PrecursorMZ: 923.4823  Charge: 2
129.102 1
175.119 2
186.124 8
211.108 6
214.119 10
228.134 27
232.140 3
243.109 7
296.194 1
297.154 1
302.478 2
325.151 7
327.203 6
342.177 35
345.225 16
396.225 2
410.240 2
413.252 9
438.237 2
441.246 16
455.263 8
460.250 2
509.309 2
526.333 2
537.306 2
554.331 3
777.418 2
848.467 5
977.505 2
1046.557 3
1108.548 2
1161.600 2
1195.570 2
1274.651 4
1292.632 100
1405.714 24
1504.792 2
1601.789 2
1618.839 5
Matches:
#1 VQNVLPSMEAAFVDIGR [high]
Modifications: none
Chemical formula: C81H132N22O25S
Theoretical neutral mass: 1844.9455 Da
Mass error: +2.5 ppm
Explained intensity: 92%
Bond coverage: 12 of 16
Assignments: 175.119 = y1; 232.140 = y2; 345.225 = y3; 460.250 = y4; 848.467 = y8; 977.505 = y9; 1108.548 = y10; 1195.570 = y11; 1292.632 = y12; 1405.714 = y13; 1504.792 = y14; 1618.839 = y15; 228.134 = b2; 342.177 = b3; 441.246 = b4; 554.331 = b5; 1601.789 = y15-NH3; 211.108 = b2-NH3; 325.151 = b3-NH3; 537.306 = b5-NH3; 413.252 = a4; 526.333 = a5; 186.124 = int(NV-CO); 214.119 = int(NV); 243.109 = int(QN); 327.203 = int(NVL); 455.263 = int(QNVL)

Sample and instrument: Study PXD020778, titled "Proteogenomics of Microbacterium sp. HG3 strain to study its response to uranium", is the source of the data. The sample was obtained from Microbacterium sp. The sample: strain: HG3. Enzyme: trypsin. Acquisition instrument: Q Exactive HF.